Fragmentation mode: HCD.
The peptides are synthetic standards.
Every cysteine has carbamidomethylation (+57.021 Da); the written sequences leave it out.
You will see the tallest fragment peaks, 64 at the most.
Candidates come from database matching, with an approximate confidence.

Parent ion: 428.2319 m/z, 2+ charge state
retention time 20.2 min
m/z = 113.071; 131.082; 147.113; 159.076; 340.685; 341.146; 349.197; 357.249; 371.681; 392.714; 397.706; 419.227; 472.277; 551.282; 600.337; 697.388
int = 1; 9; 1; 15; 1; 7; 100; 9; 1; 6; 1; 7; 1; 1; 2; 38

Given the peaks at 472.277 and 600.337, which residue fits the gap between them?
A residue mass of 128.059, that of glutamine (Q), matches the observed gap of 128.060.

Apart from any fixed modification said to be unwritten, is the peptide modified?
No, nothing to report.

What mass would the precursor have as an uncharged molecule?
M = (m/z − 1.00728) × 2 = 854.449 Da.

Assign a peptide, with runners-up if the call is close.
ASPQDPLK, 99%

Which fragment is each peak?
131.082 a2, 147.113 y1, 159.076 b2, 340.685 y6-NH3++, 341.146 PQD internal, 349.197 y6++, 357.249 y3, 392.714 y7++, 419.227 p-H2O++, 472.277 y4, 551.282 PQDPL internal, 600.337 y5, 697.388 y6

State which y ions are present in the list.
y1, y3, y4, y5, y6 and y7.